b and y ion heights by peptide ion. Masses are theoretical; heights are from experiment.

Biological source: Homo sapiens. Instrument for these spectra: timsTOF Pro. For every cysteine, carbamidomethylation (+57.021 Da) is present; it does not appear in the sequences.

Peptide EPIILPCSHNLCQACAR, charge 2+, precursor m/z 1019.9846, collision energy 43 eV
340.1867 42 b3
453.2708 53 b4
477.2238 11 y4
566.3548 75 b5
605.2824 51 y5
663.4076 100 b6
765.3130 35 y6
878.3971 37 y7
992.4401 46 y8
1047.5292 33 b9
1376.5616 31 y11
1473.6144 9 y12
1586.6985 19 y13

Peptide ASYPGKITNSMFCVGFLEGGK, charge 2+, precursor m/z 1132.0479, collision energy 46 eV
390.1983 85 y4
503.2824 49 y5
650.3508 60 y6
707.3723 50 y7
806.4407 26 y8
1113.5398 100 y10
1297.6245 55 b12

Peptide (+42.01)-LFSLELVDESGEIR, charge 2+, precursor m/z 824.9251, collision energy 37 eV
288.2030 34 y2
303.1703 47 b2
390.2024 100 b3
474.2671 24 y4
503.2864 36 b4
561.2991 28 y5
632.3290 78 b5
690.3417 33 y6
745.4131 28 b6
805.3687 64 y7
844.4815 16 b7
904.4371 30 y8
1017.5211 20 y9
1146.5637 39 y10
1259.6478 26 y11
1346.6798 9 y12

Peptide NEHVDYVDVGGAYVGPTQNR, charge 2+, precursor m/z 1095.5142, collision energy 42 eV
381.1517 87 b3
480.2201 94 b4
518.2681 71 y4
595.2471 25 b5
615.3209 49 y5
672.3423 69 y6
758.3104 23 b6
771.4108 100 y7
857.3788 61 b7
934.4741 53 y8
972.4058 50 b8
1005.5112 25 y9
1062.5327 56 y10
1071.4741 21 b9
1119.5542 50 y11
1218.6226 60 y12
1256.5542 32 b12
1333.6495 34 y13
1432.7179 56 y14
1518.6859 11 b14
1575.7074 30 b15
1595.7812 19 y15